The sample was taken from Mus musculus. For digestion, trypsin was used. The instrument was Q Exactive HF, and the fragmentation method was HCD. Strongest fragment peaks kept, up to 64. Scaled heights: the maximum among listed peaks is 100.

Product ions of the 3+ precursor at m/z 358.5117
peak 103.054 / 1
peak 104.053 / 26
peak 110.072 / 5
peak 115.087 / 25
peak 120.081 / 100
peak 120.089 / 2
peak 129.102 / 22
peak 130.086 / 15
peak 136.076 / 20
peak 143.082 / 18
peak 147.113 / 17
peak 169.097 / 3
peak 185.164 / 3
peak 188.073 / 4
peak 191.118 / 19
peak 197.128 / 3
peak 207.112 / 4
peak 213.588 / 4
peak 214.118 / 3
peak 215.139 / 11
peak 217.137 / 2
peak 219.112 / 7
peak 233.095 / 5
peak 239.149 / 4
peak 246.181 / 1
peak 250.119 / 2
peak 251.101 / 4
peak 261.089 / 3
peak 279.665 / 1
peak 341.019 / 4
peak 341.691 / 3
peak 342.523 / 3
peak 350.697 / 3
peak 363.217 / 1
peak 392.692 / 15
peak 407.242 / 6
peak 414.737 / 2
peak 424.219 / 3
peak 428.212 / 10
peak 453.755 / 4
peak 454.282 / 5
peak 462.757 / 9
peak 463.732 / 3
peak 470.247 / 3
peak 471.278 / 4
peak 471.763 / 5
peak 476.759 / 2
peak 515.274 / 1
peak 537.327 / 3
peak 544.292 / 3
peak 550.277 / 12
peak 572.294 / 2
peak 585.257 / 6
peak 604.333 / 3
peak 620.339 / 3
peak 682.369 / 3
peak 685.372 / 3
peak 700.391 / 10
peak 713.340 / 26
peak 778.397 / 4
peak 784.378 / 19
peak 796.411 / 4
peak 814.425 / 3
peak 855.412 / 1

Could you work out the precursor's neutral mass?
1072.513 Da, obtained as 3 × (m/z − 1.00728).

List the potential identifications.
FAAAYCRSGK (confidence 99%)

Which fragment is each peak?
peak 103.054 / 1 n/a
peak 104.053 / 26 n/a
peak 110.072 / 5 n/a
peak 115.087 / 25 int. AA-CO
peak 120.081 / 100 Imm-F
peak 120.089 / 2 n/a
peak 129.102 / 22 y1-H2O
peak 130.086 / 15 y1-NH3
peak 136.076 / 20 Imm-Y
peak 143.082 / 18 int. AA
peak 147.113 / 17 y1
peak 169.097 / 3 n/a
peak 185.164 / 3 n/a
peak 188.073 / 4 n/a
peak 191.118 / 19 a2
peak 197.128 / 3 n/a
peak 207.112 / 4 n/a
peak 213.588 / 4 n/a
peak 214.118 / 3 int. AAA
peak 215.139 / 11 n/a
peak 217.137 / 2 n/a
peak 219.112 / 7 b2
peak 233.095 / 5 n/a
peak 239.149 / 4 n/a
peak 246.181 / 1 n/a
peak 250.119 / 2 n/a
peak 251.101 / 4 n/a
peak 261.089 / 3 n/a
peak 279.665 / 1 n/a
peak 341.019 / 4 n/a
peak 341.691 / 3 n/a
peak 342.523 / 3 n/a
peak 350.697 / 3 n/a
peak 363.217 / 1 n/a
peak 392.692 / 15 y7^2
peak 407.242 / 6 n/a
peak 414.737 / 2 n/a
peak 424.219 / 3 n/a
peak 428.212 / 10 y8^2
peak 453.755 / 4 n/a
peak 454.282 / 5 n/a
peak 462.757 / 9 n/a
peak 463.732 / 3 y9^2
peak 470.247 / 3 n/a
peak 471.278 / 4 n/a
peak 471.763 / 5 n/a
peak 476.759 / 2 n/a
peak 515.274 / 1 n/a
peak 537.327 / 3 n/a
peak 544.292 / 3 n/a
peak 550.277 / 12 y5
peak 572.294 / 2 n/a
peak 585.257 / 6 n/a
peak 604.333 / 3 n/a
peak 620.339 / 3 n/a
peak 682.369 / 3 n/a
peak 685.372 / 3 n/a
peak 700.391 / 10 n/a
peak 713.340 / 26 y6
peak 778.397 / 4 n/a
peak 784.378 / 19 y7
peak 796.411 / 4 n/a
peak 814.425 / 3 n/a
peak 855.412 / 1 y8

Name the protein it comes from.
Pyruvate dehydrogenase E1 component subunit alpha, somatic form, mitochondrial (Pdha1, P35486), residues 268 to 277.

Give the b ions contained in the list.
b2.